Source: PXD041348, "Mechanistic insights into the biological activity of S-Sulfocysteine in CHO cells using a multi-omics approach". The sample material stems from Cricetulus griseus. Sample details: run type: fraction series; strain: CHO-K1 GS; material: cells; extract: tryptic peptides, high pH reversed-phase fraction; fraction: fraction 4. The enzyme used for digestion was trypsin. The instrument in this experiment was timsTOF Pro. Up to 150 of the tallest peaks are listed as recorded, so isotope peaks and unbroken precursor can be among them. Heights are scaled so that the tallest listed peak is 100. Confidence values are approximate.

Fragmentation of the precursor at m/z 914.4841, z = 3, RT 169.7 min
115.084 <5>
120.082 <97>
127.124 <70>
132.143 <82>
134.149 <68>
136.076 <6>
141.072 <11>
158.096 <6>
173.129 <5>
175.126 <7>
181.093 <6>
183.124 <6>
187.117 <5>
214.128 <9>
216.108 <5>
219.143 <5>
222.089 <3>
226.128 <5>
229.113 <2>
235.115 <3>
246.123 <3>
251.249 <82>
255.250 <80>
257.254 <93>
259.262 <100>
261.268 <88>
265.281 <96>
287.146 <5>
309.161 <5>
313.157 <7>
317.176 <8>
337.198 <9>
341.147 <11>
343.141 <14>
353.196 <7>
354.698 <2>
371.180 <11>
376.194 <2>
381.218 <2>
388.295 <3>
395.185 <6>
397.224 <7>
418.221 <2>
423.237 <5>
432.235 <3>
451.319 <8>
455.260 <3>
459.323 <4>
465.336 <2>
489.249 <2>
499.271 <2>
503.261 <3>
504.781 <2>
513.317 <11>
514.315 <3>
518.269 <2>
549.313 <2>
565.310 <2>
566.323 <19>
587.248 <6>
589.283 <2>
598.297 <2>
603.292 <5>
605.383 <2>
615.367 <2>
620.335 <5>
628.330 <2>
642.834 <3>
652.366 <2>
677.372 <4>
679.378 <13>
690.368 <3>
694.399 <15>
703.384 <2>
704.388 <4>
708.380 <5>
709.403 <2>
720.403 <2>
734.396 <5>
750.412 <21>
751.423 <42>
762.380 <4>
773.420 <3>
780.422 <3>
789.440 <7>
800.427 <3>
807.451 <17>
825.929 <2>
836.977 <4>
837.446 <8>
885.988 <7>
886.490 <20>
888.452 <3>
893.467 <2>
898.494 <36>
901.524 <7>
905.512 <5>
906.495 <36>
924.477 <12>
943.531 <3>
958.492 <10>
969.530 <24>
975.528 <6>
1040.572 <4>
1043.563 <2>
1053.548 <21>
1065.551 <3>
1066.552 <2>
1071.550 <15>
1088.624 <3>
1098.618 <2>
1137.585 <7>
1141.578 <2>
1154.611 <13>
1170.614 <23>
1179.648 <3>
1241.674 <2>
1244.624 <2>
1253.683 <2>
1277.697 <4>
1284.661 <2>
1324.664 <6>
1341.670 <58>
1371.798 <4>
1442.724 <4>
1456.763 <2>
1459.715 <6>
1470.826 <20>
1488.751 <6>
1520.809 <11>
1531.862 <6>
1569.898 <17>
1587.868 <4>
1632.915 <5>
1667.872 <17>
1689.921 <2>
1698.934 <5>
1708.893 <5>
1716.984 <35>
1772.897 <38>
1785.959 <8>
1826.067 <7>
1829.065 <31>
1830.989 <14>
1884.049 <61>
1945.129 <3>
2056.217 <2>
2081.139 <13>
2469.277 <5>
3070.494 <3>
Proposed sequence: [TMTpro]-M[Oxidation]NLASSFVNGFVNAAFGQDK[TMTpro] - secure, 99%
Cleavages seen: 16 of 19; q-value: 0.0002; Order taken from the database: M1-L3, Q18-D19
Labelled peaks:
immonium F	120.082
tag reporter	127.124
tag reporter	132.143
tag reporter	134.149
y1	451.319
y3-NH3	677.372
b3	679.378
y3	694.399
y4-NH3	734.396
b4	750.412
y4	751.423
b5	837.446
y5	898.494
b6	924.477
y6	969.530
y7	1040.572
b7	1071.550
y8-NH3	1137.585
y8	1154.611
b8	1170.614
y9	1253.683
b9	1284.661
b10-NH3	1324.664
b10	1341.670
b11	1488.751
b14-CH4SO	1708.893
b14	1772.897
Probably mixed in: [TMTpro]-ATEQLQTALRDPAALPTLC[Carbamidomethyl]DLLASATDPQIR, 4+, precursor 914.24. Ions: y4 513.317, y7 800.427, y9 958.492, y13 1459.715, b15 1884.049